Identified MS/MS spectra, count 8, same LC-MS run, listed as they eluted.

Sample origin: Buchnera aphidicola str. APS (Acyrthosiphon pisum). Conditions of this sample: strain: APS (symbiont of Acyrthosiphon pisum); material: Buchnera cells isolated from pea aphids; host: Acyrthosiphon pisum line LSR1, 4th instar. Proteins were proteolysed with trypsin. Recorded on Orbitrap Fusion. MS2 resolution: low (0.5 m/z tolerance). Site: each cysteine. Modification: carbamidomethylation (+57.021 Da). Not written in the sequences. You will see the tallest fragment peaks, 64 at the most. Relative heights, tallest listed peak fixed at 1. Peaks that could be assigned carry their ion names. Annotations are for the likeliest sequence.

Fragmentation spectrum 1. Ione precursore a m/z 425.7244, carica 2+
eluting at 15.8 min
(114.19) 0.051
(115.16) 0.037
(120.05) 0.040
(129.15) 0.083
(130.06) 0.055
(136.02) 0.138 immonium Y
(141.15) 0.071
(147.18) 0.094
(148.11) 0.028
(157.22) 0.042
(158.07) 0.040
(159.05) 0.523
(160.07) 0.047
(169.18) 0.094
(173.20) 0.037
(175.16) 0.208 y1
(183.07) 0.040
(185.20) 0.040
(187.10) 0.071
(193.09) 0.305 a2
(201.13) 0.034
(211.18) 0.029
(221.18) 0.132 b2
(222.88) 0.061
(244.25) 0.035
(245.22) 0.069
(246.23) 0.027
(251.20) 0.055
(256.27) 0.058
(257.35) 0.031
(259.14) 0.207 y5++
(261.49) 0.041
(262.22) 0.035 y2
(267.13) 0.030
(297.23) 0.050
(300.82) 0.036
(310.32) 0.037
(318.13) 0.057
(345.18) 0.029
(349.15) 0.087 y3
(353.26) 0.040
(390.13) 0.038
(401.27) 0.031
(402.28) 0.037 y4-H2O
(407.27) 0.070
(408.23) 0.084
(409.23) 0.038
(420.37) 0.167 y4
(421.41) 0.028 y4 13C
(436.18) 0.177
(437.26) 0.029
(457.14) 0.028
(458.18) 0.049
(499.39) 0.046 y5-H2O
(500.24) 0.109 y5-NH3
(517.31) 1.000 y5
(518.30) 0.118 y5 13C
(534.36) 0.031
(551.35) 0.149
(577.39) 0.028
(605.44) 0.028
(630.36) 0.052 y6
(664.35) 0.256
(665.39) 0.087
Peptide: GYIPASSR (confidence 0.99)
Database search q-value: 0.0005
Precursor neutral mass: 849.434 Da

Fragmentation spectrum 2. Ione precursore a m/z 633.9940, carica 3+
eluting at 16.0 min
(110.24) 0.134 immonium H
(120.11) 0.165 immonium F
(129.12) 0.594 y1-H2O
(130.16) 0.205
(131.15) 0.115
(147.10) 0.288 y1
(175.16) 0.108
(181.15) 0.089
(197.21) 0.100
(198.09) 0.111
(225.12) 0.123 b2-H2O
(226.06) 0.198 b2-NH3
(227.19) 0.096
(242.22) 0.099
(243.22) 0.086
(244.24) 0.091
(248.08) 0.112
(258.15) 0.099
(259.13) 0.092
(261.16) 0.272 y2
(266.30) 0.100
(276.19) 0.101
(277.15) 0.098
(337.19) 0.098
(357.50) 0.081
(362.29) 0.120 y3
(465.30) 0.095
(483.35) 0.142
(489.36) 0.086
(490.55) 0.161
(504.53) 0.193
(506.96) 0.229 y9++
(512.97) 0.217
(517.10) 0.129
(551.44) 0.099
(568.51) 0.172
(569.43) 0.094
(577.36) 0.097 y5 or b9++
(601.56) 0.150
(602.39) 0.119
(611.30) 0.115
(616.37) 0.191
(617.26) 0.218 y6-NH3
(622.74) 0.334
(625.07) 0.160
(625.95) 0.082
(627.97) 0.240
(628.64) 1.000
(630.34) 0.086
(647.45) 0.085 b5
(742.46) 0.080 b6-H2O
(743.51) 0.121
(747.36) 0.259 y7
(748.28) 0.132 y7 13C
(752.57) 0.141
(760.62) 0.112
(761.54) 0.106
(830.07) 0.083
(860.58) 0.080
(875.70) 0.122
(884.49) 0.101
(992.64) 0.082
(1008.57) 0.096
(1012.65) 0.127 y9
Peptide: QNKEFLQHQLGNTTNK (confidence 0.99)
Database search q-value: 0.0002
Precursor neutral mass: 1898.960 Da

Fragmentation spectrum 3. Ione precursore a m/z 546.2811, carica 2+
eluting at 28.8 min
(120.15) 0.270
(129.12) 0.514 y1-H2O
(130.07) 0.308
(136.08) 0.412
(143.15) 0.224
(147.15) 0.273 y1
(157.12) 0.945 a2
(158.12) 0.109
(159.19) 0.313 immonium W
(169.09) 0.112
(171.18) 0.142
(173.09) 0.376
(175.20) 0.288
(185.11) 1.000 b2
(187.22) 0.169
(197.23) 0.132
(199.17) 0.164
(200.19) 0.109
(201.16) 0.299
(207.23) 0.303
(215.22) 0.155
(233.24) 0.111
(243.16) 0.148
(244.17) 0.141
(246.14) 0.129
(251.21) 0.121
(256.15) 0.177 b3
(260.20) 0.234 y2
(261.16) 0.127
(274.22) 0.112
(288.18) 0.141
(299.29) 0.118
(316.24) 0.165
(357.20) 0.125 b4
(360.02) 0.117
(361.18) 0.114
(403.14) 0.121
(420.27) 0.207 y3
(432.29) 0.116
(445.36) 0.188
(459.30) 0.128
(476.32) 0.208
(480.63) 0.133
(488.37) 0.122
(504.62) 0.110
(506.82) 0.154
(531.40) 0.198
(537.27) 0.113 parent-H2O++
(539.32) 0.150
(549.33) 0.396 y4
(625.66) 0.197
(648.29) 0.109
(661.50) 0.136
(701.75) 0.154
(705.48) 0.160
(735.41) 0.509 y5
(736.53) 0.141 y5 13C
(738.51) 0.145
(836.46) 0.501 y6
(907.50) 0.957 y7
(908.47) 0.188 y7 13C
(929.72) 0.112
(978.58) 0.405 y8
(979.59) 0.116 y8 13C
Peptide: LAATWECIK (confidence 0.99)
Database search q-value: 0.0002
Precursor neutral mass: 1090.548 Da

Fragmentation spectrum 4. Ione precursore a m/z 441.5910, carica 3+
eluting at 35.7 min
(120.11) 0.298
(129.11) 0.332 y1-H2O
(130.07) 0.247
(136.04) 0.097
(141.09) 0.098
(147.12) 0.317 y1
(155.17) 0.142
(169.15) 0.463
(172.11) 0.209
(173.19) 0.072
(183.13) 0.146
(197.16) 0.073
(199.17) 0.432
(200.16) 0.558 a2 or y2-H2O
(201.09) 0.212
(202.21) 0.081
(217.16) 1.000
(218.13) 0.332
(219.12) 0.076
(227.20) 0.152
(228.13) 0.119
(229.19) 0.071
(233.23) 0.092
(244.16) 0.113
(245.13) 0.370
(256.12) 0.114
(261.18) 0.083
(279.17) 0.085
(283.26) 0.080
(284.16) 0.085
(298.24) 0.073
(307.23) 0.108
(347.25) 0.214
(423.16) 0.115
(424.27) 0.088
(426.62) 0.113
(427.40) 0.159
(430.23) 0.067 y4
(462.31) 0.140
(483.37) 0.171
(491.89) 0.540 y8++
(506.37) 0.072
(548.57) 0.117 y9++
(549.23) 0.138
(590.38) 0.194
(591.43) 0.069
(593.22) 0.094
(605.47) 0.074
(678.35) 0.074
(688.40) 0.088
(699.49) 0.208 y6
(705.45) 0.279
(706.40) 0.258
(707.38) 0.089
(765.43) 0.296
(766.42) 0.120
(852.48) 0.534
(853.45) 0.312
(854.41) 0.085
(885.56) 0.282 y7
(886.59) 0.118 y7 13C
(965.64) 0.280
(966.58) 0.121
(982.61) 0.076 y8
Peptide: NILPWLRPDAK (confidence 0.99)
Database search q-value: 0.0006
Precursor neutral mass: 1321.751 Da

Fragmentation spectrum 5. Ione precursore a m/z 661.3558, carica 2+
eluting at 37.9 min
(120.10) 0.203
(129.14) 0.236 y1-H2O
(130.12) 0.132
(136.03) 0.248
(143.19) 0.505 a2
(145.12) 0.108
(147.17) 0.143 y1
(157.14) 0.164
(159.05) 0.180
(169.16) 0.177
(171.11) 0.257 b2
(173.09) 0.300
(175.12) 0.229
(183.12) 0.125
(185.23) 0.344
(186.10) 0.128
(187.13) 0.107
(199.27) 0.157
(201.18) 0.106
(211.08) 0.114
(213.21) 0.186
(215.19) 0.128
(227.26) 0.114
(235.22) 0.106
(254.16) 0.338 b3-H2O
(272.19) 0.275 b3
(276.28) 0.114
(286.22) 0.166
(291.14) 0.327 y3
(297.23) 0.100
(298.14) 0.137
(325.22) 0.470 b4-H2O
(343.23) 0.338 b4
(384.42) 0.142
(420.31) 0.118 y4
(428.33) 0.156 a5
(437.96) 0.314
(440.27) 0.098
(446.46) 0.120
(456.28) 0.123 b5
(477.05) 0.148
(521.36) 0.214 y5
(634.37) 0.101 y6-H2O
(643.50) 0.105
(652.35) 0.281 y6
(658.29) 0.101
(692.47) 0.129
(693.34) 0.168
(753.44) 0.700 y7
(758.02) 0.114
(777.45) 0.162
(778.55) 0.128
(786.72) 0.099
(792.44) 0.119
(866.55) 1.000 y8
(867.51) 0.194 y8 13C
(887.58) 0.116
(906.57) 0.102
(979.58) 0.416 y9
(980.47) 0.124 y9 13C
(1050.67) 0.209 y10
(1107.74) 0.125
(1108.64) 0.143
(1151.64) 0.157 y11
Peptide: GITAIITMTESGK (confidence 0.99)
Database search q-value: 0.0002
Precursor neutral mass: 1320.697 Da

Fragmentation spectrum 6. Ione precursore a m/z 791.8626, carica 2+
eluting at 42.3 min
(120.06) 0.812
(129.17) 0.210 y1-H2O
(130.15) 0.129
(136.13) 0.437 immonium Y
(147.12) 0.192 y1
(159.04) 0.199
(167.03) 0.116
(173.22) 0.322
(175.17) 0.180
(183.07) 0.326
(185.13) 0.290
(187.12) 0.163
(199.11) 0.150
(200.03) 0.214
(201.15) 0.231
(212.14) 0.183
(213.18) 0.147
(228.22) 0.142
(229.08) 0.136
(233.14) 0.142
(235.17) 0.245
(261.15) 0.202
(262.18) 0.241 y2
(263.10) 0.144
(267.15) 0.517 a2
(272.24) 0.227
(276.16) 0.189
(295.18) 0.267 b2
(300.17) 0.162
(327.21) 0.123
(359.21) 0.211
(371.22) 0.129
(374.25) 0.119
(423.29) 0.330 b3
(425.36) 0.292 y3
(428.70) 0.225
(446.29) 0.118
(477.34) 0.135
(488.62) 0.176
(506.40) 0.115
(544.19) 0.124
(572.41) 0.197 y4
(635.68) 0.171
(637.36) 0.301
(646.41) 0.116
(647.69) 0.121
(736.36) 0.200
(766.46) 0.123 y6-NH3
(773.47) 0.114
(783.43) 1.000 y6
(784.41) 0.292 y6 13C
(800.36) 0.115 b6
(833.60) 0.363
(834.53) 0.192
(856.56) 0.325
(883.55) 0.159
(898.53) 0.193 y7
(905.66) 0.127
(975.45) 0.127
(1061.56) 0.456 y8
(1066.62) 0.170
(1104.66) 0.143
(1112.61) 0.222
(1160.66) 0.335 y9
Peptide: FFQVYDPNFYDK (confidence 0.99)
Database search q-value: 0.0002
Precursor neutral mass: 1581.711 Da

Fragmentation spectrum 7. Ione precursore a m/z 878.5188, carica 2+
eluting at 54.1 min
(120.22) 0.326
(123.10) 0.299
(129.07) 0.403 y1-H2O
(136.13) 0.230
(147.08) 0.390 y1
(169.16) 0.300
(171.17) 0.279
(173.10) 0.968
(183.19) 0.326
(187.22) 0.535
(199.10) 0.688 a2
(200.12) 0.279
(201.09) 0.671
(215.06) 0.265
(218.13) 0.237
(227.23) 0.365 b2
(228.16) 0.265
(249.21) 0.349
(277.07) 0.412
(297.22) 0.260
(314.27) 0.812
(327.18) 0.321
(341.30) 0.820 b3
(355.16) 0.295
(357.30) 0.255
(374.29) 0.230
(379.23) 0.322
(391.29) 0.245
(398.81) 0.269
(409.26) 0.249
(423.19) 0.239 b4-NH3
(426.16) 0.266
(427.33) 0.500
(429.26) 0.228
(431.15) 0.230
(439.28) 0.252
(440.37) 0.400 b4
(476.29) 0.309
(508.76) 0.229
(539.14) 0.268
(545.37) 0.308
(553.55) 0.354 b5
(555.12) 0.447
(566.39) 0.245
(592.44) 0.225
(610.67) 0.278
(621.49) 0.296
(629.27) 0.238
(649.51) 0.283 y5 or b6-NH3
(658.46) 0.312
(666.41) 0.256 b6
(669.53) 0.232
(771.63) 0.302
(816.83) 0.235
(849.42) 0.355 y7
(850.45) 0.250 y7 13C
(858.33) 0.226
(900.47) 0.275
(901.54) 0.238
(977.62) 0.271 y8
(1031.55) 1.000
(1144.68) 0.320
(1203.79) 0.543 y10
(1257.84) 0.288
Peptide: LLNVILLQAEM[+15.9949]LELK (confidence 0.99)
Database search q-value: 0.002
Precursor neutral mass: 1755.023 Da

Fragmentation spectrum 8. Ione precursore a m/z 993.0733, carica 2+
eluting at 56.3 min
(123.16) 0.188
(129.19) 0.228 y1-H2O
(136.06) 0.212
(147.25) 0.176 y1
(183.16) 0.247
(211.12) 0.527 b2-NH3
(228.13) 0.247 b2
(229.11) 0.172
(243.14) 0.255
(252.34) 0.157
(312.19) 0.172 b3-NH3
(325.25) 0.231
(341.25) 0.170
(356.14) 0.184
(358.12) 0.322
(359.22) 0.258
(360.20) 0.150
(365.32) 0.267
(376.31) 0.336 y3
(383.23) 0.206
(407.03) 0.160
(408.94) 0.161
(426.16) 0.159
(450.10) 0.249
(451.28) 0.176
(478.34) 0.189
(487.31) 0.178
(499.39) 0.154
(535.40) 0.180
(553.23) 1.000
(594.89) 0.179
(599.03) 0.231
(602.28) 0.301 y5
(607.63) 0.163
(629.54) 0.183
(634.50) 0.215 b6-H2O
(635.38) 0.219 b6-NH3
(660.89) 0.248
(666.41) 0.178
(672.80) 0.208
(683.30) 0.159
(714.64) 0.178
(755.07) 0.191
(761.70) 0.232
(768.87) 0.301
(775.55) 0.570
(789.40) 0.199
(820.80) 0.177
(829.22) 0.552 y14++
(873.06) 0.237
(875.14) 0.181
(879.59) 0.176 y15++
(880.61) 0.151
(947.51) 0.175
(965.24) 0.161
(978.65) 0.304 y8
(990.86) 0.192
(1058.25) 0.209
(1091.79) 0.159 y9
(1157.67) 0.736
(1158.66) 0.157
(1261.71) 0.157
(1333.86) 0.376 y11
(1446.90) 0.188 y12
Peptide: LNTPLINQIQTFLIQTK (confidence 0.99)
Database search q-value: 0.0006
Precursor neutral mass: 1984.132 Da